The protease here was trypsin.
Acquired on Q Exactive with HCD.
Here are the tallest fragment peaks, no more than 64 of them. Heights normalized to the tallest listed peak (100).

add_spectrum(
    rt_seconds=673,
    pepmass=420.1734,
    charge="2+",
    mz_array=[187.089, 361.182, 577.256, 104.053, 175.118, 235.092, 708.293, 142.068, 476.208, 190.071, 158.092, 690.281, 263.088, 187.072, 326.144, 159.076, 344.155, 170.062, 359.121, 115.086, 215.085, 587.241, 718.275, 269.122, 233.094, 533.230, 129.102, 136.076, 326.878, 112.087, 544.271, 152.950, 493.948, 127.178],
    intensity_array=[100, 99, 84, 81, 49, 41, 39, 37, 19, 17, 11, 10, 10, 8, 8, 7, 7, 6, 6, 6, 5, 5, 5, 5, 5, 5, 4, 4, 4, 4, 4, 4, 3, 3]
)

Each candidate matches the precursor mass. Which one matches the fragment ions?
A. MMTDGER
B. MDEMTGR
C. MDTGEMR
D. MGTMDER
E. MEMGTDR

Answer: A, MMTDGER. Looking at matched b and y ions, we get 6 for A, 2 for B, 2 for C, 3 for D and 2 for E.

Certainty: almost certain, 99%
Labelled peaks: {"104.053": "M immonium", "112.087": "R-NH3 immonium", "158.092": "y1-NH3", "159.076": "int GE-CO", "175.118": "y1", "187.072": "int GE", "215.085": "int MT-H2O", "233.094": "int MT", "235.092": "a2", "263.088": "b2", "344.155": "y3-NH3", "361.182": "y3", "476.208": "y4", "577.256": "y5", "690.281": "y6-H2O", "708.293": "y6"}